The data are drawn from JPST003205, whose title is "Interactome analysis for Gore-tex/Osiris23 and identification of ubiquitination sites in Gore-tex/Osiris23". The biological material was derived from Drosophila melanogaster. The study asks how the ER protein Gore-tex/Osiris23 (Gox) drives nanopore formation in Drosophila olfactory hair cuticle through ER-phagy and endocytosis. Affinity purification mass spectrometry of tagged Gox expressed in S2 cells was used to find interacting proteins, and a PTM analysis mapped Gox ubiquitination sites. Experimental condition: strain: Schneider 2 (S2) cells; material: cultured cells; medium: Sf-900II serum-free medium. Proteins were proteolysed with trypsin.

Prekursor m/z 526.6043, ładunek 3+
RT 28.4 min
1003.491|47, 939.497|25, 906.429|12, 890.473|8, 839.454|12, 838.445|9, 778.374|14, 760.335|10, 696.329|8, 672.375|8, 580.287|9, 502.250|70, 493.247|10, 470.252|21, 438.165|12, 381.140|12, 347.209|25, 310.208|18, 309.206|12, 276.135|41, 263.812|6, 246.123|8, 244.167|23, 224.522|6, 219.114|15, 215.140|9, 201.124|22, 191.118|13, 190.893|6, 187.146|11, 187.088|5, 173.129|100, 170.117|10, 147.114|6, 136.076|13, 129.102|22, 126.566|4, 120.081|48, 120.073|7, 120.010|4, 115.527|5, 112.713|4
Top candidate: SLFAGVPSM[Oxidation]GENKPK [0.99]
Modifications: oxidation on M9
Chemical formula: C69H112N18O22S
Intensity explained: 66%
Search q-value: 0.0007
From protein: Surfeit locus protein 4 homolog (Surf4, O18405)
Location: 141-155
Taxon: Drosophila melanogaster
Neutral mass: 1576.791 Da
Identified fragments:
  120.081 F immonium
  129.102 y1-H2O
  147.114 y1
  173.129 a2
  191.118 int(FA-CO)
  201.124 b2
  219.114 int(FA)
  244.167 y2
  276.135 int(FAG)
  470.252 y9-CH4SO++
  493.247 y9-H2O++
  502.250 y9++
  580.287 y11++
  672.375 b7
  939.497 y9-CH4SO
  1003.491 y9